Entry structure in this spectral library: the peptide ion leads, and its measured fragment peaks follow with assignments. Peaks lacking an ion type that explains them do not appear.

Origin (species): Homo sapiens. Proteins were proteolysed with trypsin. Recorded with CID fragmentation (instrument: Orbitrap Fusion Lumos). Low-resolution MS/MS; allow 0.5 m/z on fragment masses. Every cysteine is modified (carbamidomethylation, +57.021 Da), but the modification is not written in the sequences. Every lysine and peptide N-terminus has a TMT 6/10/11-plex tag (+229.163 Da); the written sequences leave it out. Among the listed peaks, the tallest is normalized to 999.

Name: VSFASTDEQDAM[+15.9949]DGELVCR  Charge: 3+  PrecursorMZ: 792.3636
335.20   543 y2; 434.25   395 y3; 547.32   533 y4; 563.43   98 b3; 634.43   323 b4;
655.03   789 y11^2+ or b10^2+; 676.41   100 y5; 690.90   185 b11^2+; 721.46   137 b5; 733.43   157 y6;
755.52   77 b12-H2O^2+; 764.38   233 b12^2+; 777.40   159 y13^2+; 822.53   169 b6; 848.52   364 y7;
850.51   121 b14^2+; 905.85   177 b15-H2O^2+; 914.98   561 b15^2+; 937.59   162 b7; 962.53   160 b16-H2O^2+;
971.52   649 b16^2+; 995.42   180 y8; 1011.97   127 b17-H2O^2+; 1021.06   999 b17^2+; 1066.52   308 y9 or b8;
1181.56   135 y10; 1194.61   208 b9; 1380.72   150 b11; 1527.71   79 b12
Assignment confidence: firm

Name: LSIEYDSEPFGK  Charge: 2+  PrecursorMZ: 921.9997
343.24   100 b1; 376.40   121 y1; 430.32   119 b2; 433.31   81 y2; 543.42   147 b3;
580.38   64 y3; 672.45   273 b4; 677.46   999 y4; 835.53   172 b5; 893.52   815 y6;
894.37   62 y6 13C; 912.99   174 precursor-H2O^2+; 950.50   674 b6; 991.53   85 y7-NH3; 1008.54   185 y7;
1037.44   83 b7; 1138.63   118 a8; 1148.66   237 b8-H2O; 1166.56   715 b8; 1167.60   104 b8 13C;
1171.57   237 y8; 1300.66   270 y9; 1382.64   63 a10; 1410.59   122 b10; 1413.74   105 y10;
1467.84   120 b11; 1500.71   265 y11
Assignment confidence: firm